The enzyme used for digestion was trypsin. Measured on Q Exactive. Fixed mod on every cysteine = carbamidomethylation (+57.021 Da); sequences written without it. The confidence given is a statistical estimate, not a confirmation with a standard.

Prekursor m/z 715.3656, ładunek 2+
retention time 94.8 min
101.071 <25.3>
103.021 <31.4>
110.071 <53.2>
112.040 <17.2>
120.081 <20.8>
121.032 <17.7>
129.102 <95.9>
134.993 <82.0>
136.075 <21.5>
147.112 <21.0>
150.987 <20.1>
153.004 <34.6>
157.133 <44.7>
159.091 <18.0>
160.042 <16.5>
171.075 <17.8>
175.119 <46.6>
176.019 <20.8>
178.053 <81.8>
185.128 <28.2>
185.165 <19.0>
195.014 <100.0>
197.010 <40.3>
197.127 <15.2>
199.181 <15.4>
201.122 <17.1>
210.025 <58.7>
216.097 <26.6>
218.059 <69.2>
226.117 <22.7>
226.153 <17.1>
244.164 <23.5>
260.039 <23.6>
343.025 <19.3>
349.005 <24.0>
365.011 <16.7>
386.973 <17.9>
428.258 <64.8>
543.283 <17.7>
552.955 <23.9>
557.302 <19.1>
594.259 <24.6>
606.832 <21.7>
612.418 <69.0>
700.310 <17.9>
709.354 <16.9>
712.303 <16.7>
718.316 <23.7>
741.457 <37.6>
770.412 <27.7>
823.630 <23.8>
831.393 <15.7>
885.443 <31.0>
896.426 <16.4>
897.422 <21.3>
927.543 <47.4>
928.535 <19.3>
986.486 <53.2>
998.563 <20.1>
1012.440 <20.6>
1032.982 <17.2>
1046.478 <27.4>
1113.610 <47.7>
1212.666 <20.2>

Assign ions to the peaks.
immonium W at 159.091 | y1 at 175.119 | b2 at 218.059 | y9^2 at 557.302 | y10^2 at 606.832 | y5 at 612.418 | y6 at 741.457 | y7 at 927.543 | y8 at 998.563 | y9 at 1113.610 | y10 at 1212.666

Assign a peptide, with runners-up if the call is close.
GCVDAWEPKVLR, secure

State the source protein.
rRNA methyltransferase 3, mitochondrial (MRM3, Q9HC36, Homo sapiens), residues 243 to 254 (not unique: other genes encoding it, 1).

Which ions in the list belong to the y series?
y1, y5, y6, y7, y8, y9 and y10.

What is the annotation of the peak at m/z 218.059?
Peak m/z 218.059 -> b2: the first 2 residues (GC), charge 1+.

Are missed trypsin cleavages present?
Uncut after K9; total 1.